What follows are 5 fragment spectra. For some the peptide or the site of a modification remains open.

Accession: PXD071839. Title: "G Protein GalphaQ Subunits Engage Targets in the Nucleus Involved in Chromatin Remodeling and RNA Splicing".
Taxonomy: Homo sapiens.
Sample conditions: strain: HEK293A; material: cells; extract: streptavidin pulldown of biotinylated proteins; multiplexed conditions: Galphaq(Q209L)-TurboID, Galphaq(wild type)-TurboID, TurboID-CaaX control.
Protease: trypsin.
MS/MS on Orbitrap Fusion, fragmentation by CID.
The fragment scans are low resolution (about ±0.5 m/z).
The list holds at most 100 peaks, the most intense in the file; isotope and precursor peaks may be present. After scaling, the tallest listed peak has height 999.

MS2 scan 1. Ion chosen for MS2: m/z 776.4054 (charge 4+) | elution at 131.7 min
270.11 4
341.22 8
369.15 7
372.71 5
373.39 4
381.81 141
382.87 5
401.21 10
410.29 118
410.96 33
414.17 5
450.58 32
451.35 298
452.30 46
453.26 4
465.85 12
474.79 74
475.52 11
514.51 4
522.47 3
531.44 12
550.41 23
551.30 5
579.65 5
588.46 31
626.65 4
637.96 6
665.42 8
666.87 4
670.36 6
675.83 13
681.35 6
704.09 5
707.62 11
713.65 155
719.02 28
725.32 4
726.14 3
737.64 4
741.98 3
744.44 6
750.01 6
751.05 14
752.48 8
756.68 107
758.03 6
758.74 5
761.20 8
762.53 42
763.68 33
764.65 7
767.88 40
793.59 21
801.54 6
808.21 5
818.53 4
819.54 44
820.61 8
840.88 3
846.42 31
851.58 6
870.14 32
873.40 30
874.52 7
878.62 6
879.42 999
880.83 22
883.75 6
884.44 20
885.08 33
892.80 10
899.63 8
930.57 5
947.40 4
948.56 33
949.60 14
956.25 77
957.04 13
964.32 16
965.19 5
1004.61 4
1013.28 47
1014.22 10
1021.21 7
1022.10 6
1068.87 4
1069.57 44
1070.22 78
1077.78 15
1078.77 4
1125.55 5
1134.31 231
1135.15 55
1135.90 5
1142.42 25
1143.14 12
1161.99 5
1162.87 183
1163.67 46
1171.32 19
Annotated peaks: 381.81 [y4^2] | 410.29 [y5^2] | 451.35 [y1] | 452.30 [y1 13C] | 474.79 [y6^2] | 550.41 [y2] | 551.30 [y2 13C] | 588.46 [y8^2] | 762.53 [y4] | 819.54 [y5] | 820.61 [y5 13C] | 948.56 [y6] | 949.60 [y6 13C] | 1142.42 [b18^2]
Top candidate: [TMTpro]-VEAPSLDVHM[Oxidation]DSPDINIEGPDVK[TMTpro] picked at isotope +1
P(correct): 60%
Lower-ranked matches: [TMTpro]-VEAPSLDVHM[Oxidation]DSPDIN[Deamidated]IEGPDVK[TMTpro], 10%; something unlisted, 30%

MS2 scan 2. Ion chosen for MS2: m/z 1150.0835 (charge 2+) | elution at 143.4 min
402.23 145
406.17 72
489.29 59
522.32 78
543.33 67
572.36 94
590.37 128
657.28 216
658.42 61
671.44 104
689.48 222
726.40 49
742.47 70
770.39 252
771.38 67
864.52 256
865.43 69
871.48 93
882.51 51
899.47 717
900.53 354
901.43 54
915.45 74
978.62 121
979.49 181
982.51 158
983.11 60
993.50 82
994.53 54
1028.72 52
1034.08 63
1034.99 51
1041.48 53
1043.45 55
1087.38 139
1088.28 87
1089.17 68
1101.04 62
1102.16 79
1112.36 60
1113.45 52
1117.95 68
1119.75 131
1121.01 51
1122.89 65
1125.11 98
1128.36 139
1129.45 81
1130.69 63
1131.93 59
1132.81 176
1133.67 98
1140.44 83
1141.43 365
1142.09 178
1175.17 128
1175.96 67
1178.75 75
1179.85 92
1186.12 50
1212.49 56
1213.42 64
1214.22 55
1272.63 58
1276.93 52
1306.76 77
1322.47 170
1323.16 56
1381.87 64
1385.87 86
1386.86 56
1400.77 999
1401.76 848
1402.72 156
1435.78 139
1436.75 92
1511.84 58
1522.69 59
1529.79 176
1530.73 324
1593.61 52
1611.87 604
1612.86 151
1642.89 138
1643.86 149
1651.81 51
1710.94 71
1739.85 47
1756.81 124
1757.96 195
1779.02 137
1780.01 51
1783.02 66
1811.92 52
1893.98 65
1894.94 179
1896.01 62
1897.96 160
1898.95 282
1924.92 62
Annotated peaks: 402.23 [y3] | 406.17 [b1] | 543.33 [b2] | 657.28 [b3] | 658.42 [b3 13C] | 742.47 [a4] | 770.39 [b4] | 771.38 [b4 13C] | 864.52 [y7] | 865.43 [y7 13C] | 871.48 [a5] | 882.51 [b5-NH3] | 899.47 [b5] | 900.53 [b5 13C] | 978.62 [b6-H2O] | 979.49 [b6-NH3] | 993.50 [y8] | 994.53 [y8 13C] | 1140.44 [y9] | 1141.43 [prec-H2O^2] | 1306.76 [b8] | 1400.77 [y11] | 1401.76 [y11 13C] | 1435.78 [b9] | 1436.75 [b9 13C] | 1511.84 [y12-H2O] | 1522.69 [b10] | 1529.79 [y12] | 1642.89 [y13] | 1643.86 [y13 13C] | 1651.81 [b11-H2O] | 1739.85 [y14-NH3] | 1756.81 [y14] | 1783.02 [b12] | 1893.98 [y15] | 1897.96 [b13]
Top candidate: [TMTpro]-THNLEPYFESFIN[Deamidated]NLR
P(correct): 98%
Lower-ranked matches: n/a

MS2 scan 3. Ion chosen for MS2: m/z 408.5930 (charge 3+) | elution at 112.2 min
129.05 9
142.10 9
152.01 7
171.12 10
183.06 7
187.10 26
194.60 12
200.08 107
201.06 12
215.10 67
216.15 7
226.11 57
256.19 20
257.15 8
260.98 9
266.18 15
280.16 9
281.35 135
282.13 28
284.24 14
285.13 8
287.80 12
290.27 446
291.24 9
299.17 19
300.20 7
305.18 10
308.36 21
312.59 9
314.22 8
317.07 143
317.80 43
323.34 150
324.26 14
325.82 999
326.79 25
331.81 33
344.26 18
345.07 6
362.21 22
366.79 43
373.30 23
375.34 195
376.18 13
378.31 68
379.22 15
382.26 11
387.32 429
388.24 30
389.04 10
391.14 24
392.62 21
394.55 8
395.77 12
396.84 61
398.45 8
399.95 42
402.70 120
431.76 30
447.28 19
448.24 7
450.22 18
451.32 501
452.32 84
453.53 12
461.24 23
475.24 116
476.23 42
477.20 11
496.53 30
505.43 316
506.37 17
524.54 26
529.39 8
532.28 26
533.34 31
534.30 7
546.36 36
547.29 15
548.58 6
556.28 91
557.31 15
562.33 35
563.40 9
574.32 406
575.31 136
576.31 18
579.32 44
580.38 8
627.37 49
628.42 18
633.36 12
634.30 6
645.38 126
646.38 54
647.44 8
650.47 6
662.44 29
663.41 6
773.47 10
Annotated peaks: 187.10 [a2] | 215.10 [b2] | 226.11 [y1^2] | 290.27 [y2^2] | 323.34 [b6^2] | 325.82 [y3^2] | 362.21 [b3] | 375.34 [y4^2] | 387.32 [b7^2] | 402.70 [prec-H2O^3] | 431.76 [y5^2] | 451.32 [y1] | 452.32 [y1 13C] | 475.24 [b4] | 476.23 [b4 13C] | 505.43 [y6^2] | 556.28 [b5-H2O or y7^2] | 562.33 [y2-NH3] | 563.40 [y2-NH3 13C] | 574.32 [b5] | 575.31 [b5 13C] | 579.32 [y2] | 580.38 [y2 13C] | 627.37 [b6-H2O] | 628.42 [b6-H2O 13C] | 645.38 [b6] | 646.38 [b6 13C]
Top candidate: LTFLVAQK[TMTpro]
P(correct): 99%
Lower-ranked matches: n/a

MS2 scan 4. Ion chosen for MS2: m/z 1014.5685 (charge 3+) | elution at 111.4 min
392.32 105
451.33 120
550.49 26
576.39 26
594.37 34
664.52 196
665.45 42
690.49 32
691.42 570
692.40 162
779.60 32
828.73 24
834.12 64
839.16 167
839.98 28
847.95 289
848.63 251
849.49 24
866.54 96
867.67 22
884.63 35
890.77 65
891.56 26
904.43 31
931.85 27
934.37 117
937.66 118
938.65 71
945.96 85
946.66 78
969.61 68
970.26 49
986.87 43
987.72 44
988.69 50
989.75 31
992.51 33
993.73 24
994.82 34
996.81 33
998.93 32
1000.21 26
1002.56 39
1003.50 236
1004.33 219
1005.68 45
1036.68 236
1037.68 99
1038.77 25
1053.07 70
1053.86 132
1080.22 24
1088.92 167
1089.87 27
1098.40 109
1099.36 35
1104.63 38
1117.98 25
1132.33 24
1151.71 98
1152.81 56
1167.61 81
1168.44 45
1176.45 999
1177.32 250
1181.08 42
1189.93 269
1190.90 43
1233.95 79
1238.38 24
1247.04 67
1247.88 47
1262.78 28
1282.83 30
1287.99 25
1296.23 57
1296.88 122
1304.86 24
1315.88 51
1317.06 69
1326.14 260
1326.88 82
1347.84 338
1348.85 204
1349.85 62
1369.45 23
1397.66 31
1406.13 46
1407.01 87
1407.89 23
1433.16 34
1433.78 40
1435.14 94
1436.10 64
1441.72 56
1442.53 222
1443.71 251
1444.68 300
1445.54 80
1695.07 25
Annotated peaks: 392.32 [b1] | 451.33 [y1] | 550.49 [y2] | 576.39 [b3] | 664.52 [y3] | 665.45 [y3 13C] | 691.42 [b4] | 692.40 [b4 13C] | 779.60 [y4] | 839.16 [b12-H2O^2] | 847.95 [b12^2] | 866.54 [y5] | 867.67 [y5 13C] | 890.77 [y11^2] | 934.37 [y12^2] | 937.66 [y6] | 938.65 [y6 13C] | 945.96 [b14^2] | 969.61 [y13^2] | 1003.50 [b15^2] | 1036.68 [y7] | 1037.68 [y7 13C] | 1088.92 [b17^2] | 1098.40 [y16^2] | 1104.63 [b9] | 1132.33 [b18^2] | 1151.71 [y8] | 1152.81 [y8 13C] | 1176.45 [y18^2] | 1189.93 [b19^2] | 1233.95 [y19^2] | 1262.78 [b11] | 1296.23 [b21^2] | 1326.14 [y21^2] | 1347.84 [y10] | 1348.85 [y10 13C] | 1695.07 [b12]
Top candidate: [TMTpro]-SPSN[Deamidated]GVGSLASK[TMTpro]PVDVASDNVK[TMTpro]
P(correct): 95%
Lower-ranked matches: n/a

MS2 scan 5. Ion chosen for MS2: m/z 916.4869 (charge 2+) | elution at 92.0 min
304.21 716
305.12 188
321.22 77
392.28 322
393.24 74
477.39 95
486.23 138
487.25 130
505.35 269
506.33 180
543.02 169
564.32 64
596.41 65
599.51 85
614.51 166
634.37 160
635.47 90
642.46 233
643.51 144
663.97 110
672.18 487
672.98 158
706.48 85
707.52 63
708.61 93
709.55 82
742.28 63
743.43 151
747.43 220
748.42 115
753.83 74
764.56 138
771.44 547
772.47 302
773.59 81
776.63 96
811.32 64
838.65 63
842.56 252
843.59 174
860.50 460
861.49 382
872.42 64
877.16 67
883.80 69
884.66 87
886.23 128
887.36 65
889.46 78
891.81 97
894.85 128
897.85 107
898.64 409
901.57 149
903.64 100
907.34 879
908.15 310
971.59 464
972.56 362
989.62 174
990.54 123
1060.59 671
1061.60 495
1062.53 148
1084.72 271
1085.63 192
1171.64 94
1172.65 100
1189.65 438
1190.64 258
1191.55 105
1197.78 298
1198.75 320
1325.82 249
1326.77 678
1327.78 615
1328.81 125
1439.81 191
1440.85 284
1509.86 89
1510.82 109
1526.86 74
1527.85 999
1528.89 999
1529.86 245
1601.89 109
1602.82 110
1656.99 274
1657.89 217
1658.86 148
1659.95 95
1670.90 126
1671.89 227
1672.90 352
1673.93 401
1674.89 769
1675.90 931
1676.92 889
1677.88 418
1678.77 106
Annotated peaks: 304.21 [y2] | 392.28 [b1] | 393.24 [b1 13C] | 477.39 [a2] | 505.35 [b2] | 543.02 [b7^2] | 599.51 [b8^2] | 614.51 [a3] | 634.37 [y5] | 642.46 [b3] | 743.43 [a4] | 747.43 [y6] | 748.42 [y6 13C] | 764.56 [b11^2] | 771.44 [b4] | 772.47 [b4 13C] | 842.56 [b5] | 843.59 [b5 13C] | 860.50 [y7] | 907.34 [prec-H2O^2] | 971.59 [b6] | 972.56 [b6 13C] | 989.62 [y8] | 990.54 [y8 13C] | 1060.59 [y9] | 1061.60 [y9 13C] | 1084.72 [b7] | 1085.63 [b7 13C] | 1171.64 [y10-H2O] | 1189.65 [y10] | 1190.64 [y10 13C] | 1197.78 [b8] | 1325.82 [b9] | 1326.77 [y11] | 1327.78 [y11 13C] | 1439.81 [y12] | 1509.86 [b11-H2O] | 1510.82 [b11-NH3] | 1527.85 [b11] | 1528.89 [b11 13C] | 1656.99 [b12] | 1657.89 [b12 13C]
Top candidate: [TMTpro]-SLHEAELLQSDER picked at isotope +1
P(correct): 99%
Lower-ranked matches: n/a